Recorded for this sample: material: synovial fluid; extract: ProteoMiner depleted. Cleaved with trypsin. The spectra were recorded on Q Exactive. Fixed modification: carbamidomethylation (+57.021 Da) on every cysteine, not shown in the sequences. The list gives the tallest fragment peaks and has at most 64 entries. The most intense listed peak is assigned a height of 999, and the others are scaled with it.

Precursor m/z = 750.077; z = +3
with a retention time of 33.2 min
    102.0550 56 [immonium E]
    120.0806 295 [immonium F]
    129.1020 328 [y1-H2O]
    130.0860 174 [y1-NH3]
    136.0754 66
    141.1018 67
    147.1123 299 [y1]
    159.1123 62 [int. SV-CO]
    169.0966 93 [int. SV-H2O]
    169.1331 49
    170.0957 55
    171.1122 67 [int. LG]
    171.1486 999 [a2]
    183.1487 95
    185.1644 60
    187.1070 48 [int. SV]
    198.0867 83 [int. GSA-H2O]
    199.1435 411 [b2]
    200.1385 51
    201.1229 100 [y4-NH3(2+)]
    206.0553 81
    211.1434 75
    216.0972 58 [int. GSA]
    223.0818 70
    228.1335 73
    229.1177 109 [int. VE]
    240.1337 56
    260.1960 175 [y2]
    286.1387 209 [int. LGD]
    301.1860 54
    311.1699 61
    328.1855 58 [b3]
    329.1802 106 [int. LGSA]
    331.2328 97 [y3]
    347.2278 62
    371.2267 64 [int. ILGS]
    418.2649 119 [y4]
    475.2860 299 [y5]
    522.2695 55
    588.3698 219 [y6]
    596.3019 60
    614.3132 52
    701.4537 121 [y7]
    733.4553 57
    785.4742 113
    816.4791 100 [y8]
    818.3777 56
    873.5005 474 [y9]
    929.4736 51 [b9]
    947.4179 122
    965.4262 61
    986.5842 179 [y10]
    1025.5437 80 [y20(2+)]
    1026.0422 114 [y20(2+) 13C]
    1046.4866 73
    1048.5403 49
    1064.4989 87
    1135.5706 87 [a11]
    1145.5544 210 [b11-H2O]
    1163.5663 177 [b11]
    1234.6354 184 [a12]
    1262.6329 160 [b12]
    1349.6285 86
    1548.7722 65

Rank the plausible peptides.
  VVEESARASFSVLGDILGSAIK, almost certain

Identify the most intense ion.
Identity of m/z 171.1486: a2 - the first 2 residues (VV), charge 1+, minus CO.

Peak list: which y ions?
y1, y2, y3, y4, y5, y6, y7, y8, y9, y10 and y20.

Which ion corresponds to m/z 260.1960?
The peak at m/z 260.1960 is y2: the last 2 residues (IK), charge 1+.

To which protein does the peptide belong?
Alpha-2-macroglobulin (A2M, F6QAD8), residues 934 to 955.